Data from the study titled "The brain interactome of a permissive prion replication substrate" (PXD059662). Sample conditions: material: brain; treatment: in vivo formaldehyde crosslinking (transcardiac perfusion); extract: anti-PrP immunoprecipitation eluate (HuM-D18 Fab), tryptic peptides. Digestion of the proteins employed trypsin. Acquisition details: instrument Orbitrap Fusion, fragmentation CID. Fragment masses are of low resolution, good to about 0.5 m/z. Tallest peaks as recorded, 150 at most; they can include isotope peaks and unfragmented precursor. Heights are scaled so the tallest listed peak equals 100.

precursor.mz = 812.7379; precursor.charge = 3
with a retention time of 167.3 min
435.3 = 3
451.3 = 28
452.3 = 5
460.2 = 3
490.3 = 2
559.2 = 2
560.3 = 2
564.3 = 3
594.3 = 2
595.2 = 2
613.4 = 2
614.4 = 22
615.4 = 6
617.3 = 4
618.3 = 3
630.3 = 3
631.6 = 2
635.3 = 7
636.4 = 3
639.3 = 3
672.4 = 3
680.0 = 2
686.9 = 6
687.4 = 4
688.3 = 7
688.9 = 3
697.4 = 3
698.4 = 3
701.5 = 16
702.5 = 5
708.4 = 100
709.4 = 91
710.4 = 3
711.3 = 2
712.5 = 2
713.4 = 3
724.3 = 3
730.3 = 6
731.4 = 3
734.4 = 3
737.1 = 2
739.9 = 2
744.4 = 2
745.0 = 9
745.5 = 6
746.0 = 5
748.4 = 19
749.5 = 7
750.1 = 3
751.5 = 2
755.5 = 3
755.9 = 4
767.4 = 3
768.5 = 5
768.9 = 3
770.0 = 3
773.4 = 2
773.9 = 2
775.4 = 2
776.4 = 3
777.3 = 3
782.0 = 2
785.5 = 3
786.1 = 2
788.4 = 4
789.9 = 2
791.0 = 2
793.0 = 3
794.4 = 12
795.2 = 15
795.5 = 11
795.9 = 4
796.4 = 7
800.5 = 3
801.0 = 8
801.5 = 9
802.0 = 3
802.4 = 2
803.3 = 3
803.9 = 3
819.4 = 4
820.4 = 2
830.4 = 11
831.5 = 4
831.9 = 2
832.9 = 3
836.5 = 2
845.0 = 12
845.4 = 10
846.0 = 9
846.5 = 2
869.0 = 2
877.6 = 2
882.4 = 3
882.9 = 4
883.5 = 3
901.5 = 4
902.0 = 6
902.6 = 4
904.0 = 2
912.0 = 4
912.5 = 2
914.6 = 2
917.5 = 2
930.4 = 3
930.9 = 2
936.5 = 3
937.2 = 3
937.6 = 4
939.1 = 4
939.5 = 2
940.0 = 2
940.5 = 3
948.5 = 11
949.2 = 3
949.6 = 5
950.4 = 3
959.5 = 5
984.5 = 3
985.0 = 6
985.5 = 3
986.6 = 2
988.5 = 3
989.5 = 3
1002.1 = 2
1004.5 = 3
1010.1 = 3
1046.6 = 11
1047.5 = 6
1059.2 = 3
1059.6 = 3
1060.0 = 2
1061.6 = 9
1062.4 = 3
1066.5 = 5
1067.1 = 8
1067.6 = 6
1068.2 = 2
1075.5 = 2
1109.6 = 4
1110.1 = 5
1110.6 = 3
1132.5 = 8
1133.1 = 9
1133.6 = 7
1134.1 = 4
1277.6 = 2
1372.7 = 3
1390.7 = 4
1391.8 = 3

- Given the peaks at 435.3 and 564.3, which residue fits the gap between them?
  They sit 129.0 apart, and that matches glutamate (E) (residue mass 129.0).

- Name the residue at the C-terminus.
  Lysine [K].

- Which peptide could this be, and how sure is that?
  TAFDEAIAELDTLSEESYK[+304.2054]
Certainty: 0.99
Runners-up: n/a

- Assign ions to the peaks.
  m/z 451.3: y1+
m/z 614.4: y2+
m/z 748.4: b7+
m/z 701.5: y3+
m/z 795.2: b15-H2O++
m/z 845.0: y12++
m/z 948.5: b9+
m/z 1046.6: y6+
m/z 830.4: y4+
m/z 801.5: b8-H2O+
m/z 745.0: y10++
m/z 1061.6: b10+
m/z 749.5: b7+ 13C
m/z 635.3: b6+
m/z 615.4: y2+ 13C
m/z 1047.5: y6+ 13C
m/z 702.5: y3+ 13C
m/z 452.3: y1+ 13C
m/z 1390.7: b13+
m/z 831.5: y4+ 13C
m/z 819.4: b8+
m/z 564.3: b5+
m/z 1391.8: b13+ 13C
m/z 1062.4: b10+ 13C
m/z 435.3: b4+
m/z 636.4: b6+ 13C
m/z 820.4: b8+ 13C